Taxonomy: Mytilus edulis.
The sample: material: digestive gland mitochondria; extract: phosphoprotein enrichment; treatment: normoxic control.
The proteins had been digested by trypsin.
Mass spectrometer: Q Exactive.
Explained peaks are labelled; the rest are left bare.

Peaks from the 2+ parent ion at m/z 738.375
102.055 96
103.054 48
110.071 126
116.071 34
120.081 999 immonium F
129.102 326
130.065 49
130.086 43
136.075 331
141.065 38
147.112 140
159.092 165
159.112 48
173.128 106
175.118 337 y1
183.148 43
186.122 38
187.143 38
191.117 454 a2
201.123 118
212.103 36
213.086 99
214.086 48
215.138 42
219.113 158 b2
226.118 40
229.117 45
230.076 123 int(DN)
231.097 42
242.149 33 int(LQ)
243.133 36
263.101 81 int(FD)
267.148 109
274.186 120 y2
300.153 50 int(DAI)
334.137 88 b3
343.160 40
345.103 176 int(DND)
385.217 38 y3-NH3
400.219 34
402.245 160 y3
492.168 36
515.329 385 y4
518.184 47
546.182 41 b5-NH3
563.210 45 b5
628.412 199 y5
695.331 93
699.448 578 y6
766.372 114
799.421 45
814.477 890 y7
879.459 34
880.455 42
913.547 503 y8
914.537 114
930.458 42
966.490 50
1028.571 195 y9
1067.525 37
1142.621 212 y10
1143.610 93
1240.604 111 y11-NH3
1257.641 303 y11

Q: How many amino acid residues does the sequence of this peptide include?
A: Residue count: 13.

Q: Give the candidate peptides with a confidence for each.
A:
* AFDNDVDAILQVR (confident, 99%)

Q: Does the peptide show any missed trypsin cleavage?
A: No missed sites.

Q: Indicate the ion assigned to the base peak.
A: The annotation at m/z 120.081 is immonium F, which stands for the immonium ion of phenylalanine.

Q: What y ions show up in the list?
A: y1, y2, y3, y4, y5, y6, y7, y8, y9, y10 and y11.

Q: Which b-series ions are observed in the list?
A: b2, b3 and b5.